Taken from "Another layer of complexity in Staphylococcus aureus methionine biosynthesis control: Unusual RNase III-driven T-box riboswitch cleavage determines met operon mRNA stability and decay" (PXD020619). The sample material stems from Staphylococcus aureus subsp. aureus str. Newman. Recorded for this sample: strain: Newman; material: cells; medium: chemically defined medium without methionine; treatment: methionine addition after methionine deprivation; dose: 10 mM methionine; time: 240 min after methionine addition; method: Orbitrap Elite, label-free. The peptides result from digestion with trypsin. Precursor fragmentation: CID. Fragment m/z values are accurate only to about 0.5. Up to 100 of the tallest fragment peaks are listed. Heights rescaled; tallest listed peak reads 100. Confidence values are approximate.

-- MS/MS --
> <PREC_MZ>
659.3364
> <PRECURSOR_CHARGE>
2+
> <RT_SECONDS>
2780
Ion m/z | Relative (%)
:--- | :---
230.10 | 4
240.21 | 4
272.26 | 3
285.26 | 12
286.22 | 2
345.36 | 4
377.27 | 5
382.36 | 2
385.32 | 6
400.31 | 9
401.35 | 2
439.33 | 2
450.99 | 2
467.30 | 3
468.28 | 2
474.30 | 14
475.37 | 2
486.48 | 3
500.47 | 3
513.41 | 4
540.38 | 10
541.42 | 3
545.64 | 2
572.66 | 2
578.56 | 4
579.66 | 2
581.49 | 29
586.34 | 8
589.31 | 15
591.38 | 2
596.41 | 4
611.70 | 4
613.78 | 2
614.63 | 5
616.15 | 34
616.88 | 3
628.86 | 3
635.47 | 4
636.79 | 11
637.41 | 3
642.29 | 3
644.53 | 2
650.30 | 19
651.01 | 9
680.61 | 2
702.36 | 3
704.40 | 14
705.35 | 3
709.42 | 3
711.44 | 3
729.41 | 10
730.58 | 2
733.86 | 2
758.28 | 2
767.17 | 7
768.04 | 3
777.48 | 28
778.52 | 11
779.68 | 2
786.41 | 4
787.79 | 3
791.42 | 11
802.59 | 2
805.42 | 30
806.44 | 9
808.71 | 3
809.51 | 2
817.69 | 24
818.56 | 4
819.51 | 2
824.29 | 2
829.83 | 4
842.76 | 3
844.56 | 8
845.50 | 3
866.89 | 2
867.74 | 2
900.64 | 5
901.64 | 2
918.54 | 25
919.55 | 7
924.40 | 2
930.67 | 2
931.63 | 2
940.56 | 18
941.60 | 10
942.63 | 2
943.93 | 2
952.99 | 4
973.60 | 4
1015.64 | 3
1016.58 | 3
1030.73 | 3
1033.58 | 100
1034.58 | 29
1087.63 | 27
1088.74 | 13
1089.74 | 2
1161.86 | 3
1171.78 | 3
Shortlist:
1) [Carbamidomethyl]-VKDLTDDELGR	0.75
2) VK[Carbamidomethyl]DLTDDELGR	0.05
3) none of these	0.20
Same sequence; the site is what is uncertain.
Precursor neutral mass: 1316.658 Da
Explained peaks for the first candidate:
m/z 285.26: b_2
m/z 345.36: y_3
m/z 382.36: b_3-H2O
m/z 400.31: b_3
m/z 401.35: b_3 iso1
m/z 474.30: y_4
m/z 475.37: y_4 iso1
m/z 513.41: b_4
m/z 581.49: y_10++
m/z 589.31: y_5
m/z 596.41: b_5-H2O
m/z 650.30: precursor-H2O++
m/z 704.40: y_6
m/z 705.35: y_6 iso1
m/z 711.44: b_6-H2O
m/z 729.41: b_6
m/z 730.58: b_6 iso1
m/z 805.42: y_7
m/z 806.44: y_7 iso1
m/z 844.56: b_7
m/z 845.50: b_7 iso1
m/z 918.54: y_8
m/z 919.55: y_8 iso1
m/z 973.60: b_8
m/z 1033.58: y_9
m/z 1034.58: y_9 iso1